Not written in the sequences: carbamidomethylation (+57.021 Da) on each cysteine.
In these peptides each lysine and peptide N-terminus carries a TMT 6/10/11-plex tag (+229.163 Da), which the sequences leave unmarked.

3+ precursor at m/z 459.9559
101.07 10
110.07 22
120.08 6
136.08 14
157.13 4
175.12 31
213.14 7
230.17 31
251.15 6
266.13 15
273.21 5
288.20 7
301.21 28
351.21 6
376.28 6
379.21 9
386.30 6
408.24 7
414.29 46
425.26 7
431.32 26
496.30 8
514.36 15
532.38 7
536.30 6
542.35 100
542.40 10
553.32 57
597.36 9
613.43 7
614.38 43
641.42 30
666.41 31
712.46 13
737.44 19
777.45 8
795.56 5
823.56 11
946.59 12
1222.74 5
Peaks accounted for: y1 +R 175.12, y2 +L 288.20, y3 +H 425.26, y3^2 213.14, y4 +A 496.30, y5 +G 553.32, y6 +L 666.41, y7 +A 737.44, b1 +A 301.21, b2 +L 414.29, b3 +Q 542.35, b4 +V 641.42, b5 +A 712.46, y3-NH3 408.24, y5-NH3 536.30, a1 273.21, a2 386.30, a3 514.36, a4 613.43, int. HL 251.15, int. GAH 266.13, int. LGAH 379.21, imm. Q 101.07, imm. H 110.07, tag ion 230.17
Top hit: ALQVALGAHLR [0.99]
PTMs: only the fixed ones; Calculated mass: 1376.8455 Da; Cleavages seen: 10 of 10; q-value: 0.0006; Precursor neutral mass: 1376.846 Da; Residues whose order the peaks leave open: none

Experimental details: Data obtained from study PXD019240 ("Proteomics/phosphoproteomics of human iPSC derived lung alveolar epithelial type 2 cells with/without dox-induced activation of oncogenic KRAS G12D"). Organism(s): Homo sapiens. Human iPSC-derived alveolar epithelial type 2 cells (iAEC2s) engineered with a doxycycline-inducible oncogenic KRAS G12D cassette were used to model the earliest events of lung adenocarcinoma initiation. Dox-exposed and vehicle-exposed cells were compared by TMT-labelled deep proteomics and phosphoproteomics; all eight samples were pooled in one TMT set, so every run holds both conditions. The sample was digested using trypsin. MS instrument: Q Exactive HF-X. The software merged each recognised isotope cluster into one peak at charge 1.